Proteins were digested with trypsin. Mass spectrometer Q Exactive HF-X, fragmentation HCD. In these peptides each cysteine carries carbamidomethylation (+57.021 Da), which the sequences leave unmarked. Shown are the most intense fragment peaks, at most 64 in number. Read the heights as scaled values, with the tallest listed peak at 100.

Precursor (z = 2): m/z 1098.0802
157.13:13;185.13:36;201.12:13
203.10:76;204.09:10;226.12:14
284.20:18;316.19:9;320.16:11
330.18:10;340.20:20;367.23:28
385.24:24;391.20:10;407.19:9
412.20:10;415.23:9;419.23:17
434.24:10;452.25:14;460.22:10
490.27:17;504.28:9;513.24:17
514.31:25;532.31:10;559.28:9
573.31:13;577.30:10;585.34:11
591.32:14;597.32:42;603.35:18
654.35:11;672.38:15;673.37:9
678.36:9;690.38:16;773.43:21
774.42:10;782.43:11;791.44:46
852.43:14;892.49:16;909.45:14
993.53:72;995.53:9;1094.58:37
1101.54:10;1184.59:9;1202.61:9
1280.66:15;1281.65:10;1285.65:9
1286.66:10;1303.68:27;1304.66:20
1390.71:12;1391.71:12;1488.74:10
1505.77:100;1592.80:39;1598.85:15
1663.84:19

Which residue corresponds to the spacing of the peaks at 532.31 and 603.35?
Observed difference: 71.04. Matching residue: alanine (A). Residue mass: 71.04.

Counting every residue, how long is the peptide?
Length: 21 residues.

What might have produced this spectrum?
AIVTFASPQWTPNKGPPSLPS (0.99)

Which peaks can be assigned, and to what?
- y14, 1505.77
- y2, 203.10
- y10, 993.53
- y6, 597.32
- y15, 1592.80
- y11, 1094.58
- b2, 185.13
- b4-H2O, 367.23
- b5-H2O, 514.31
- b4, 385.24
- internal PNK, 340.20
- y16, 1663.84
- b6, 603.35
- b3, 284.20
- internal VTFA, 419.23
- internal PQWT, 513.24
- b7, 690.38
- y12, 1280.66
- b7-H2O, 672.38
- internal PQ, 226.12
- a2, 157.13
- internal VT, 201.12
- y13-H2O 13C, 1391.71
- y13-H2O, 1390.71
- y8, 782.43
- internal TFA, 320.16
- b6-H2O, 585.34
- y7, 654.35
- b5, 532.31
- internal PQW, 412.20
- y14-NH3, 1488.74
- internal TFAS, 407.19
- b11, 1202.61
- y3, 316.19

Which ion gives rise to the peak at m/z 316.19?
Peak m/z 316.19 -> y3: the last 3 residues (LPS), charge 1+.

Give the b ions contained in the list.
b2, b3, b4, b5, b6, b7 and b11.

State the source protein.
Large ribosomal subunit protein uL23m (Esi_0150_0070, D7FL11), residues 83 to 103.